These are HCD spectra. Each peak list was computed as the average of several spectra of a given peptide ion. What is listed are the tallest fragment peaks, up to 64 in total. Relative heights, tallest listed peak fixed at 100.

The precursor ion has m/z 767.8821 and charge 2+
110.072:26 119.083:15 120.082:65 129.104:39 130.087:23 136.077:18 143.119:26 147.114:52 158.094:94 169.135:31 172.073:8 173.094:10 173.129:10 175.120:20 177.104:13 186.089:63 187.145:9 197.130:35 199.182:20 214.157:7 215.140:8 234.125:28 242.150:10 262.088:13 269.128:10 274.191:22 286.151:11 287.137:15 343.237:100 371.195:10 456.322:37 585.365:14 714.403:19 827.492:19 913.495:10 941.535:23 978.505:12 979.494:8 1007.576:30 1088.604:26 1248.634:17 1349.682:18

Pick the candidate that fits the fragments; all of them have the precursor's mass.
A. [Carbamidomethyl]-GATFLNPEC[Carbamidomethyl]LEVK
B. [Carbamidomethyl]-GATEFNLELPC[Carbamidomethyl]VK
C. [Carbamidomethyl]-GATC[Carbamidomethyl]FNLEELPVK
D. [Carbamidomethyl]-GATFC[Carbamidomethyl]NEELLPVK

Option C: [Carbamidomethyl]-GATC[Carbamidomethyl]FNLEELPVK. How many b and y ions match? 5 for A, 5 for B, 12 for C and 9 for D.

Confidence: 0.99
Ion assignments: 120.082: imm. F, 129.104: y1-H2O, 130.087: y1-NH3, 147.114: y1, 158.094: a2, 169.135: int PV-CO, 173.094: int AT, 186.089: b2, 197.130: int PV, 262.088: int TC[Carbamidomethyl], 269.128: b3-H2O, 287.137: b3, 343.237: y3, 456.322: y4, 585.365: y5, 714.403: y6, 827.492: y7, 941.535: y8, 1088.604: y9, 1248.634: y10, 1349.682: y11